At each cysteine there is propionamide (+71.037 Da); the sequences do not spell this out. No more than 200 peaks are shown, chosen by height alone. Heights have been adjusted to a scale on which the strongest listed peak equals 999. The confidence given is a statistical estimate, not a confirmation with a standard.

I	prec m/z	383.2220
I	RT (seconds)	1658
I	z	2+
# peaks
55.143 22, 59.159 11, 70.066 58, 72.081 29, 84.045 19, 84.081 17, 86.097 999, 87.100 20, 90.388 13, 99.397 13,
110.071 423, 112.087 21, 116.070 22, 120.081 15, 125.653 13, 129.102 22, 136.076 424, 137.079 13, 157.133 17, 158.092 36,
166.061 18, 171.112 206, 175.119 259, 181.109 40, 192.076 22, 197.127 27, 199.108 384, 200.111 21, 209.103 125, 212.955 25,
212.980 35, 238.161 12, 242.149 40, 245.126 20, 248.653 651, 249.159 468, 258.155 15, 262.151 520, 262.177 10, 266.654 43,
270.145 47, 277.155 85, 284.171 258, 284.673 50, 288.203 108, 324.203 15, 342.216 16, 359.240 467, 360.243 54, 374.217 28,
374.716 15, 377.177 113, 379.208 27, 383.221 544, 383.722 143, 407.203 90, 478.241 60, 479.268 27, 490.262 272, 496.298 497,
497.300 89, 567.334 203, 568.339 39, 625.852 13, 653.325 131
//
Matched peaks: imm P at 70.066, imm L/I at 86.097, imm L/I 13C at 87.100, imm H at 110.071, imm R-NH3 at 112.087, y1-NH3 at 158.092, y1 at 175.119, a2 at 181.109, b2 at 209.103, internal APT at 270.145, y2 at 288.203, y3-NH3 at 342.216, y3 at 359.240, y3 13C at 360.243, p-H2O++ at 374.217, p-H2O++ 13C at 374.716, a4 at 379.208, p++ at 383.221, p++ 13C at 383.722, b4 at 407.203, b5 at 478.241
Peptide: HAPTAIR, probability 80%

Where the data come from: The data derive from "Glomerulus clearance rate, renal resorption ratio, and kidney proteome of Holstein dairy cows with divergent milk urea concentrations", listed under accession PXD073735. Source organism: Bos taurus. Recorded for this sample: strain: German Holstein; material: kidney cortex and medulla; medium: total mixed ration, 15% crude protein. Peptides were generated by digestion with trypsin. Mass spectrometer: Q Exactive HF.